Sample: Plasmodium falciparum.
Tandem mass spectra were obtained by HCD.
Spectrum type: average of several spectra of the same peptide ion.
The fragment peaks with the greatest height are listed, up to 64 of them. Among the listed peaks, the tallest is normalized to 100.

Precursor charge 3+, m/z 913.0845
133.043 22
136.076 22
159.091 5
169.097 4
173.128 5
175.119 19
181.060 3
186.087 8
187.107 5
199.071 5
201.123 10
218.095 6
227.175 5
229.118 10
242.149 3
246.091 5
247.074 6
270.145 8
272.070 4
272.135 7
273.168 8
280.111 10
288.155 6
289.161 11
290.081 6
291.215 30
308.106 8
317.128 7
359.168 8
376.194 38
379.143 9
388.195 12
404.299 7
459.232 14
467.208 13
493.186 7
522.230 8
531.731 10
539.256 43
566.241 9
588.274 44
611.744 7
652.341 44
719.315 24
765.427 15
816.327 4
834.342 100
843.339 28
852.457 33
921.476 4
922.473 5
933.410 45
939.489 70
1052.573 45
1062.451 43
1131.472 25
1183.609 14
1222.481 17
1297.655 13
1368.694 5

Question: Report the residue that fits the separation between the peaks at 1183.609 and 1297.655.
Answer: The gap amounts to 114.046; the matching residue is asparagine (N) at residue mass 114.043.

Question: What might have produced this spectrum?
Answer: [iTRAQ4plex]-QDAEMDVEC[Carbamidomethyl]FANMLSSILYSNR
Probability: 0.99
Also possible: -

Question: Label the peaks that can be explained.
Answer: immonium C(cam) = 133.043 | immonium Y = 136.076 | internal LS-CO = 173.128 | y1 = 175.119 | internal AN = 186.087 | internal LS = 201.123 | internal NM-CO = 218.095 | internal IL = 227.175 | internal VE = 229.118 | internal NM = 246.091 | internal MD = 247.074 | internal LSS-H2O = 270.145 | internal EC[Carbamidomethyl]-H2O = 272.070 | y2-NH3 = 272.135 | b1 = 273.168 | internal C[Carbamidomethyl]F-CO = 280.111 | internal LSS = 288.155 | y2 = 289.161 | internal EC[Carbamidomethyl] = 290.081 | internal C[Carbamidomethyl]F = 308.106 | internal ANM = 317.128 | y3-NH3 = 359.168 | y3 = 376.194 | internal C[Carbamidomethyl]FA = 379.143 | b2 = 388.195 | b3 = 459.232 | internal C[Carbamidomethyl]FAN = 493.186 | y4-NH3 = 522.230 | y4 = 539.256 | b4 = 588.274 | y5 = 652.341 | b5 = 719.315 | y6 = 765.427 | b6-H2O = 816.327 | b6 = 834.342 | y7 = 852.457 | y8-H2O = 921.476 | b7 = 933.410 | y8 = 939.489 | y9 = 1052.573 | b8 = 1062.451 | y10 = 1183.609 | b9 = 1222.481 | y11 = 1297.655 | y12 = 1368.694

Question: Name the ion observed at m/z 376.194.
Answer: The signal at m/z 376.194 is annotated y3: the last 3 residues (SNR), charge 1+.

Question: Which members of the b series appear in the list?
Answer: b1, b2, b3, b4, b5, b6, b7, b8 and b9.

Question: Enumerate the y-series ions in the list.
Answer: y1, y2, y3, y4, y5, y6, y7, y8, y9, y10, y11 and y12.